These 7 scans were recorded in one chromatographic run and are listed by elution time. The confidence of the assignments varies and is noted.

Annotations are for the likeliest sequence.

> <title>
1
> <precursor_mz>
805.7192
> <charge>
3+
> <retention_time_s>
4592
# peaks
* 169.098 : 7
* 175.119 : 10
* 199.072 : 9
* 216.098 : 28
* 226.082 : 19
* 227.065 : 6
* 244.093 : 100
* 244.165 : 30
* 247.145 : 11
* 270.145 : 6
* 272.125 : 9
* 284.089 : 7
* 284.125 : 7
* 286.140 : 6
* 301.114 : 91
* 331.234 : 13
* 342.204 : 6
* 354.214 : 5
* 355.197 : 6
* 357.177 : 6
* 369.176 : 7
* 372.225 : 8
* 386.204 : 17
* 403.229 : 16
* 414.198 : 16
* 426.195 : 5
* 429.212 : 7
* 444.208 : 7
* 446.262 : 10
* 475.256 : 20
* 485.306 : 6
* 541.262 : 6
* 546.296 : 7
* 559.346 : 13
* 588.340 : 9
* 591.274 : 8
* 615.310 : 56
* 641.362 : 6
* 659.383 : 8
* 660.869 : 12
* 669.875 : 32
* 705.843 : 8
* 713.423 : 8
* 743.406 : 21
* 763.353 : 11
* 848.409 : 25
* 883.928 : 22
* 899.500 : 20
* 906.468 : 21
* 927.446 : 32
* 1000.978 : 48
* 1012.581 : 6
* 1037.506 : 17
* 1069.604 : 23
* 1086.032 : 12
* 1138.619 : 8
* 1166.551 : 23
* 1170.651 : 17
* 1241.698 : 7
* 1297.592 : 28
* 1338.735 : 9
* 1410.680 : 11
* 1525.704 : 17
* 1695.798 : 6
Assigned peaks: y1 175.119, y3 403.229, y5 615.310, y6 743.406, y7 906.468, y8 1037.506, y9 1166.551, y10 1297.592, y11 1410.680, y11++ 705.843, y12 1525.704, y12++ 763.353, y14 1695.798, y14++ 848.409, y15++ 883.928, y16++ 927.446, y17++ 1000.978, y19++ 1086.032, b2 244.093, b3 301.114, b4 414.198, y3-NH3 386.204, b2-H2O 226.082, b2-NH3 227.065, b3-NH3 284.089, a2 216.098, internal GLD 286.140, internal LDI 342.204, internal AGLD 357.177
Shortlist:
- NEGIFSAGLDIMEMYKPDVER with an M+1 precursor (prob. 0.99)
Intensity explained: 65%; Bonds covered: 16 of 20; Protein match: Enoyl-CoA delta isomerase 1, mitochondrial (PSYICH_LOCUS3937, A0A9P0CJ71); Protein positions: 78-98; Taxon: Psylliodes chrysocephalus; Order taken from the database: N1-E2, G8-L9, P17-D18, V19-E20

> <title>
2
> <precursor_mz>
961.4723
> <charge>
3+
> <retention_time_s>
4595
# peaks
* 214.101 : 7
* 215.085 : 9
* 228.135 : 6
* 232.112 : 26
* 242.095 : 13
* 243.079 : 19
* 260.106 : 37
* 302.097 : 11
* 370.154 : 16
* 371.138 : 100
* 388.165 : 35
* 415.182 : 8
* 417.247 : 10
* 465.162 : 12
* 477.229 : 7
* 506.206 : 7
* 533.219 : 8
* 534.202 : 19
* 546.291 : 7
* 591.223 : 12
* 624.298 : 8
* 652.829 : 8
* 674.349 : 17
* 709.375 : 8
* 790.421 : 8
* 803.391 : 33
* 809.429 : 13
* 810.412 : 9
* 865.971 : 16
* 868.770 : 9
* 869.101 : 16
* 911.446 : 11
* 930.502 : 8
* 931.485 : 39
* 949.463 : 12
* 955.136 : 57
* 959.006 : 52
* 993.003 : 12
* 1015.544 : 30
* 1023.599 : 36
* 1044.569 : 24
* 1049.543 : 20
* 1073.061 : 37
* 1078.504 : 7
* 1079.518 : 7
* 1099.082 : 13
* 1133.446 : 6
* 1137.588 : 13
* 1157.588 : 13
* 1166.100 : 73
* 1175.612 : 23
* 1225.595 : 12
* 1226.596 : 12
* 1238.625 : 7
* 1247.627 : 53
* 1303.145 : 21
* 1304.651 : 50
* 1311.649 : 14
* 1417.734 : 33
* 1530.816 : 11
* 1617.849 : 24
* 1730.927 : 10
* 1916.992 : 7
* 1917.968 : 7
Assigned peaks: y3 417.247, y4 546.291, y5 674.349, y6 803.391, y7 931.485, y8 1044.569, y9 1175.612, y10 1304.651, y10++ 652.829, y11 1417.734, y11++ 709.375, y12 1530.816, y13 1617.849, y13++ 809.429, y14 1730.927, y14++ 865.971, y15++ 930.502, y16 1916.992, y16++ 959.006, y17++ 1015.544, y18++ 1073.061, y19++ 1137.588, y20++ 1166.100, y21++ 1247.627, y22++ 1311.649, b2 260.106, b3 388.165, y9-H2O 1157.588, y21-H2O++ 1238.625, y22-NH3++ 1303.145, b2-H2O 242.095, b2-NH3 243.079, b3-H2O 370.154, b3-NH3 371.138, b4-H2O 533.219, b4-NH3 534.202, b5-NH3 591.223, b10-H2O 1133.446, a2 232.112, p-H2O+++ 955.136, internal GED 302.097, internal GEDL 415.182, internal YGED 465.162
Shortlist:
- QMQYGEDLGELSLIEMLKEQELER with an M+1 precursor (prob. 0.99)
Intensity explained: 82%; Bonds covered: 20 of 23; Protein match: Uncharacterized protein (PSYICH_LOCUS2143, A0A9P0CI49); Protein positions: 239-262; Taxon: Psylliodes chrysocephalus; Order taken from the database: Q1-M2, L22-R24

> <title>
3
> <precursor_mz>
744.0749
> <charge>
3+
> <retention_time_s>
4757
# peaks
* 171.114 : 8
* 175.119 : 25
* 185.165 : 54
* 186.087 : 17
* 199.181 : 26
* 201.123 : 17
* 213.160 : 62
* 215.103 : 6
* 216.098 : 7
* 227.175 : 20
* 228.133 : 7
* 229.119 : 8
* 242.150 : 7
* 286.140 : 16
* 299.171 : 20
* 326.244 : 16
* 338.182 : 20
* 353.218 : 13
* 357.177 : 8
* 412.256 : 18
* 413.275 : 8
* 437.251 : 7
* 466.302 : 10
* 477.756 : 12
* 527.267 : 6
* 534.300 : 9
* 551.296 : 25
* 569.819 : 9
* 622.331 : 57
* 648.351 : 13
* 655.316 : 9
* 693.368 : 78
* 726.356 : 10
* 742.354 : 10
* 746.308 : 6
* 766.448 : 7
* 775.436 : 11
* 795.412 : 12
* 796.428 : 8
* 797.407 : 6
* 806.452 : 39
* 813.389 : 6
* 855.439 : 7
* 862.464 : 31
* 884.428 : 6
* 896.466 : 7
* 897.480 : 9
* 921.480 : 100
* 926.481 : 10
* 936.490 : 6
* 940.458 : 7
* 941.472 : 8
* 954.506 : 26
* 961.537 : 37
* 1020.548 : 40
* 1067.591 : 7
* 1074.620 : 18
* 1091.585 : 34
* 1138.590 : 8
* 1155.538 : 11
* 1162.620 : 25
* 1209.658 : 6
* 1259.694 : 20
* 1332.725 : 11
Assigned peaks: y1 175.119, y2 338.182, y3 437.251, y4 551.296, y5 622.331, y6 693.368, y7 806.452, y8 921.480, y9 1020.548, y10 1091.585, y11 1162.620, y13 1332.725, b2 213.160, b3 326.244, b4 413.275, b9 766.448, b10 897.480, b11 954.506, b12 1067.591, b14 1209.658, b5-H2O 466.302, b11-H2O 936.490, a2 185.165, internal GL 171.114, internal AN 186.087, internal II-CO 199.181, internal IS 201.123, internal VD 215.103, internal SAG 216.098, internal II 227.175, internal DI 229.119, internal GLA 242.150, internal AVD 286.140, internal AAVD 357.177, internal PAGMGL 527.267
Shortlist:
- VIISAGPAGMGLAAVDIAANVYR with an M+1 precursor (prob. 0.99)
Intensity explained: 70%; Bonds covered: 17 of 22; Protein match: Enoyl reductase (ER) domain-containing protein (PSYICH_LOCUS15516, A0A9P0D6D8); Protein positions: 167-189; Taxon: Psylliodes chrysocephalus; Order taken from the database: V1-I2, A5-G9

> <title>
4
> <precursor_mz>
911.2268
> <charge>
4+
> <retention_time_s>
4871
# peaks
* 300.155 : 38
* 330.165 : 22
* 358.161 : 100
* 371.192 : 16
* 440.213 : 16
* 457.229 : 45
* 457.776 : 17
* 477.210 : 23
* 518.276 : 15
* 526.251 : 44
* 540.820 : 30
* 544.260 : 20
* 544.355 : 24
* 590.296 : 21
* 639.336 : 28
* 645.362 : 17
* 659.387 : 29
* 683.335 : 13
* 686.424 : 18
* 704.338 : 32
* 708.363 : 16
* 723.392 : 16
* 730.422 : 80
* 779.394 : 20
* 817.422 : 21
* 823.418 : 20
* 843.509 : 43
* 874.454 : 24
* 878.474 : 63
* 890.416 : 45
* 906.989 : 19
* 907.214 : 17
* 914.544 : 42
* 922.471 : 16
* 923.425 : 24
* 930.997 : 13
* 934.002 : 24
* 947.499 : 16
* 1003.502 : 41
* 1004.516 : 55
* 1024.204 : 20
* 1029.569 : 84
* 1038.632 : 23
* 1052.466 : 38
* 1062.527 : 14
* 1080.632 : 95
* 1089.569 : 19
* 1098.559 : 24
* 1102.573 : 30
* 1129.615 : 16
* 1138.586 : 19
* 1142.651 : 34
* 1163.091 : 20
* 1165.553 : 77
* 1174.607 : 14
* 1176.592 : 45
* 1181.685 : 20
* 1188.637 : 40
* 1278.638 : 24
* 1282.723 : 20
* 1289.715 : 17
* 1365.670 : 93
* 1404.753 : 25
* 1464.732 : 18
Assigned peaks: y4 544.355, y5 659.387, y6 730.422, y7 843.509, y8 914.544, y8++ 457.776, y9 1029.569, y10 1142.651, y11 1289.715, y11++ 645.362, y12 1404.753, y15++ 874.454, y16++ 930.997, y19++ 1098.559, y20++ 1163.091, y27+++ 1024.204, b3 300.155, b4 371.192, b7 708.363, b9 878.474, b11 1089.569, b12 1188.637, b14++ 723.392, b16++ 817.422, b18++ 947.499, b19++ 1004.516, b22++ 1176.592, y16-NH3++ 922.471, b5-H2O 440.213
Shortlist:
- DLAASIHGLPNVKEGMFLNTQDFLDAIADQLKR with an M+1 precursor (prob. 0.99)
Intensity explained: 44%; Bonds covered: 22 of 32; Protein match: Isocitrate dehydrogenase [NADP] (PSYICH_LOCUS5210, A0A9P0CM69); Protein positions: 407-439; Taxon: Psylliodes chrysocephalus; Order taken from the database: D1-A3, S5-I6, G8-L9, P10-N11, G15-M16, T20-Q21, Q30-R33

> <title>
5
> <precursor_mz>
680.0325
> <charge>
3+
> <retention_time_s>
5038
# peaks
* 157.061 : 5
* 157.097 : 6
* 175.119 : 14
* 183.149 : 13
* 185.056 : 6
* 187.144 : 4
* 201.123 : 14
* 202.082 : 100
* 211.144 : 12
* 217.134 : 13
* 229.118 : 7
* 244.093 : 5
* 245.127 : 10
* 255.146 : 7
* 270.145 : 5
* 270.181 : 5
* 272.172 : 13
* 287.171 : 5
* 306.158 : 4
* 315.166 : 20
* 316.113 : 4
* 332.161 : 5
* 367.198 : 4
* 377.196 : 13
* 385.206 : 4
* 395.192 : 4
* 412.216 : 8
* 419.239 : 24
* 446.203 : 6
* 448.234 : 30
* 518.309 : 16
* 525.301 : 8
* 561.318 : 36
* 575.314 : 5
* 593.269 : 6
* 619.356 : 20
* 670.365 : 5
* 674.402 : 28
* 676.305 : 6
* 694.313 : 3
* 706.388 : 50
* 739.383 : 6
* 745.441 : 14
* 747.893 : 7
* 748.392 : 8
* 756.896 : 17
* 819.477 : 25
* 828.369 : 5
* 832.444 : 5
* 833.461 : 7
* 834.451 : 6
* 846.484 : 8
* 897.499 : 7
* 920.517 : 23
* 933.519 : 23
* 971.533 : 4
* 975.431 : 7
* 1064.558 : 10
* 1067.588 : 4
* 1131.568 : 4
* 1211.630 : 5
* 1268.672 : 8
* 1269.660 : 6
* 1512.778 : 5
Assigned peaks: y1 175.119, y2 272.172, y3 419.239, y4 518.309, y5 619.356, y6 706.388, y7 819.477, y8 920.517, y9 1067.588, y11 1268.672, y13 1512.778, y13++ 756.896, b2 202.082, b3 315.166, b4 412.216, b5 525.301, y2-NH3 255.146, y13-H2O++ 747.893, b2-NH3 185.056, b4-NH3 395.192, a3 287.171, internal LP-CO 183.149, internal LS 201.123, internal LP 211.144, internal PF-CO 217.134, internal PF 245.127, internal PFS 332.161, internal PFSN 446.203, internal PFSNF 593.269, y13-H2O++ isotope 748.392
Shortlist:
- SNLPLPFSNFTLSTVFPR with an M+1 precursor (prob. 0.99)
Intensity explained: 62%; Bonds covered: 14 of 17; Protein match: UBX domain-containing protein 4 (PSYICH_LOCUS11067, A0A9P0GF24); Protein positions: 374-391; Taxon: Psylliodes chrysocephalus; Order taken from the database: S1-N2, P6-F7, S8-N9

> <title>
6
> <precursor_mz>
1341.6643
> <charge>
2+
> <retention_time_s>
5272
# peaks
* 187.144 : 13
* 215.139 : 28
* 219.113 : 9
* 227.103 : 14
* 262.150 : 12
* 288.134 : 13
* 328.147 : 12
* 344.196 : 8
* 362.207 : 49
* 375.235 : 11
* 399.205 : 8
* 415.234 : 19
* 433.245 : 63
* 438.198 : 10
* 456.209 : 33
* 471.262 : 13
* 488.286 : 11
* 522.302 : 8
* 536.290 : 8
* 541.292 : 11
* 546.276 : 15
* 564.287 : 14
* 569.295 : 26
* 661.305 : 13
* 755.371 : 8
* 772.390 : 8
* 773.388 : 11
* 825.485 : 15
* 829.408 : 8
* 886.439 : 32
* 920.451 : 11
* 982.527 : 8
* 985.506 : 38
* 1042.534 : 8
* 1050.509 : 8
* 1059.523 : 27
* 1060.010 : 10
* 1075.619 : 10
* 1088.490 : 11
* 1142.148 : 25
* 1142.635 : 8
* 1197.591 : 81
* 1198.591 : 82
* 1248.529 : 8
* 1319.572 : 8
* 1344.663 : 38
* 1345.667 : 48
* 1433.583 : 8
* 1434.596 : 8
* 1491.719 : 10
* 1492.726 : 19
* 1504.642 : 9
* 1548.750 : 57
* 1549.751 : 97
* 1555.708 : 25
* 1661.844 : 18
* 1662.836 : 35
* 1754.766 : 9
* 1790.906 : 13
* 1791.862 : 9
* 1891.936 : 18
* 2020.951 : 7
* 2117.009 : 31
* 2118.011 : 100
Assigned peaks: y2 262.150, y3 375.235, y4 522.302, y6 772.390, y7 829.408, y8 886.439, y9 985.506, y11 1197.591, y12 1344.663, y13 1491.719, y14 1548.750, y15 1661.844, y16 1790.906, y17 1891.936, y18 2020.951, y19 2118.011, y19++ 1059.523, b2 215.139, b3 362.207, b4 433.245, b5 564.287, y6-NH3 755.371, y19-H2O++ 1050.509, b3-H2O 344.196, b4-H2O 415.234, b5-H2O 546.276, a2 187.144, a5 536.290, internal FA 219.113, internal PE 227.103, y6 isotope 773.388, y11 isotope 1198.591, y12 isotope 1345.667, y13 isotope 1492.726, y14 isotope 1549.751, y15 isotope 1662.836
Shortlist:
- TLFAMPETQ[Deamidated]IGFFPDVGGSYFLSR with an M+1 precursor (prob. 0.80)
- TLFAMPETQIGFFPDVGGSYFLSR with an M+2 precursor (prob. 0.10)
Protein match: 3-hydroxyisobutyryl-CoA hydrolase, mitochondrial (PSYICH_LOCUS7937, A0A9P0GDW4); Protein positions: 157-180; Taxon: Psylliodes chrysocephalus

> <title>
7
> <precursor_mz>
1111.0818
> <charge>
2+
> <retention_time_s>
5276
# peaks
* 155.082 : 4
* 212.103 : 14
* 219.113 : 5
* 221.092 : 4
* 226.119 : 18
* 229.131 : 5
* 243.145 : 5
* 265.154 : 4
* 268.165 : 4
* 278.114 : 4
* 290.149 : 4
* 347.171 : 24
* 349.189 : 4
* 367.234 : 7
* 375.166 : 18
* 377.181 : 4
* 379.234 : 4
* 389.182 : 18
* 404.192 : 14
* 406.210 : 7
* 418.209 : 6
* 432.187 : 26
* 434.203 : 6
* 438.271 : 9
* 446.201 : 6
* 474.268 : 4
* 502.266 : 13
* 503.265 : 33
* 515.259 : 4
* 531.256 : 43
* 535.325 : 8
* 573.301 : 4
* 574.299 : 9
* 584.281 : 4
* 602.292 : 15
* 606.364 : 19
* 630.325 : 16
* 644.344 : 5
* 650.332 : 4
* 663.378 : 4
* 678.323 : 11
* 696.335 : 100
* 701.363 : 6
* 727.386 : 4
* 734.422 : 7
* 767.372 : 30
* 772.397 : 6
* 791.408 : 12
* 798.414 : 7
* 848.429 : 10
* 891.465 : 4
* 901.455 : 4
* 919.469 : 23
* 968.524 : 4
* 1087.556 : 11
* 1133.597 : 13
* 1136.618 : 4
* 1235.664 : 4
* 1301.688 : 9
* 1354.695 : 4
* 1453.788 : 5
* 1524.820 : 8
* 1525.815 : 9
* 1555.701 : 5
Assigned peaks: y2 265.154, y7 696.335, y8 767.372, y12 1133.597, y14 1301.688, b2 219.113, b3 290.149, b5 515.259, b6 678.323, b7 791.408, b8 848.429, b9 919.469, b11 1087.556, b15 1453.788, b16 1524.820, b9-H2O 901.455, a6 650.332, internal PGG 212.103, internal GAP 226.119, internal PLG 268.165, internal GGY 278.114, internal PLGV 367.234, internal PGGY 375.166, internal GYGV 377.181, internal PAPL 379.234, internal PQY 389.182, internal PGGYG 432.187, internal PLGVA 438.271, internal PQYL 502.266, internal PGGYGV 531.256, internal PAPLGV 535.325, internal PQYLGA 630.325, b16 isotope 1525.815
Shortlist:
- FAAPQYLGAPAPLGVAPGGYGVF with an M+1 precursor (prob. 0.99)
Intensity explained: 67%; Bonds covered: 11 of 22; Protein match: Larval cuticle protein A2B (PSYICH_LOCUS9737, A0A9P0D0L5); Protein positions: 219-241; Taxon: Psylliodes chrysocephalus; Order taken from the database: F1-A2, P4-Q5, P10-A11, P12-V15, P17-G21, V22-F23

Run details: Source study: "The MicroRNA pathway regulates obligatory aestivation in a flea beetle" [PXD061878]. The sample was taken from Psylliodes chrysocephalus. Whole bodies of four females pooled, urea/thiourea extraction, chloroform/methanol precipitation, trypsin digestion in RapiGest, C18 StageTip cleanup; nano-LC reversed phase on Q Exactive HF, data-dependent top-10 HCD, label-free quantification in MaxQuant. Conditions of this sample: material: whole body, adult females (pool of 4). Proteins were digested with trypsin. Fragmentation by HCD.